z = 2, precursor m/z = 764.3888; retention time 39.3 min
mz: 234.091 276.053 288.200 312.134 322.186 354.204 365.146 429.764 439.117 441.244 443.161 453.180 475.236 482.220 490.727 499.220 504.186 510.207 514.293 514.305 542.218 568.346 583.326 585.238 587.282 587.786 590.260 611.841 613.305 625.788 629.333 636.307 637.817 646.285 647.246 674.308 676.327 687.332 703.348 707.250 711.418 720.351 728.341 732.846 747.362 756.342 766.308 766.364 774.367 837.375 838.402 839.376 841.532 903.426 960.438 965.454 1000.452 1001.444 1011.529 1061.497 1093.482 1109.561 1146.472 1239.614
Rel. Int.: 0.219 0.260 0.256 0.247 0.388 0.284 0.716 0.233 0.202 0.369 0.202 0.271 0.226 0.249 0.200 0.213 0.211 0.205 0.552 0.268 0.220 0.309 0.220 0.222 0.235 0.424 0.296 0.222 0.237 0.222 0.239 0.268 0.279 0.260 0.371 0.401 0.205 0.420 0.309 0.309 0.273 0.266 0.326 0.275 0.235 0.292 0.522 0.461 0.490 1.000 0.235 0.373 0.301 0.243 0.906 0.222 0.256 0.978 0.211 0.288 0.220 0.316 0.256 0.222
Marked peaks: 568.346 [y5]; 629.333 [b5]; 960.438 [b8]; 1061.497 [b9]; 587.786 [b10 2+]
ID: FRDPLESDTIVVH (confidence 0.25)
Precursor neutral mass: 1526.763 Da

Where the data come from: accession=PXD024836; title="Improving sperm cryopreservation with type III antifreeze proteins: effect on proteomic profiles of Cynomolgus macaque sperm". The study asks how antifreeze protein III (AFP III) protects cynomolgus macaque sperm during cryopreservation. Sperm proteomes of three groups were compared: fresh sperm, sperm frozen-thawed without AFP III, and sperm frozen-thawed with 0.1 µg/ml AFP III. Conditions of this sample: organism: Macaca fascicularis; material: sperm. Digested with trypsin. Measurements were performed with timsTOF Pro as the instrument.